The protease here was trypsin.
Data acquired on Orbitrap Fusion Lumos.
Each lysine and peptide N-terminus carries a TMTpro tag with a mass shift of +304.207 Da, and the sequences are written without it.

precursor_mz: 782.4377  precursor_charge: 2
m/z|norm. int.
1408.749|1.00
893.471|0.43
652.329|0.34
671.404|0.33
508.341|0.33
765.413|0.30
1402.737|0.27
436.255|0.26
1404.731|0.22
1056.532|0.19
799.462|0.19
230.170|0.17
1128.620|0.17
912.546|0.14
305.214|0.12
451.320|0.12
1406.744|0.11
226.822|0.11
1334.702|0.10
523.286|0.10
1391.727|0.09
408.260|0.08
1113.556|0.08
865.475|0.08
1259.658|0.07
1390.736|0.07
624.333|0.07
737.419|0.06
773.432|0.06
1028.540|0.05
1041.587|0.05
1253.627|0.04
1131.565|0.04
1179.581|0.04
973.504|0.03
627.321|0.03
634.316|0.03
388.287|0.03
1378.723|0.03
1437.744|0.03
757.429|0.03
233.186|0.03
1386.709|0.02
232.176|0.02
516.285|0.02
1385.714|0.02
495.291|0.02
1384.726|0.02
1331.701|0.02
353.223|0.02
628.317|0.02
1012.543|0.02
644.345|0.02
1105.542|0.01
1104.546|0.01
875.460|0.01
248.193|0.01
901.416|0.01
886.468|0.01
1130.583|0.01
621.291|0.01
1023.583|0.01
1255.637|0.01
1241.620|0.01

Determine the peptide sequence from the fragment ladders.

Precursor at m/z 782.4377 and 2+, hence neutral mass 1562.861 Da.

With water plus a proton (19.018) as the starting point, the y ladder from the C-terminus reads:
y1 451.320: +432.302 = K(+304.21)
y2 508.341: +57.021 = G
y3 671.404: +163.063 = Y
y4 799.462: +128.058 = Q
y5 912.546: +113.084 = L/I
y6 1041.587: +129.041 = E
y7 1128.620: +87.033 = S
Last y ion to whole peptide (MH+): 435.25 = M with the terminal +304.21

Start at 1.007 (a proton) and follow the b series from the N-terminus:
b1 436.255: +435.248 = M with the terminal +304.21
b2 523.286: +87.031 = S
b3 652.329: +129.043 = E
b4 765.413: +113.084 = L/I
b5 893.471: +128.058 = Q
b6 1056.532: +163.061 = Y
b7 1113.556: +57.024 = G
(MH+ - H2O) less the final b ion: 432.30 = K(+304.21)

With a calculated mass of 1562.862 Da, MSELQYGK is the matched peptide. Telling L from I takes more than these masses.

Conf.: high, 99%
Matched peaks: y1 = 451.32, y2 = 508.34, y3 = 671.40, y4 = 799.46, y5 = 912.55, y6 = 1041.59, y7 = 1128.62, b1 = 436.26, b2 = 523.29, b3 = 652.33, b4 = 765.41, b5 = 893.47, b6 = 1056.53, b7 = 1113.56, y6-H2O = 1023.58, b3-H2O = 634.32, b5-H2O = 875.46, a1 = 408.26, a2 = 495.29, a3 = 624.33, a4 = 737.42, a5 = 865.48, a6 = 1028.54, prec-H2O++ = 773.43, cleaved tag = 305.21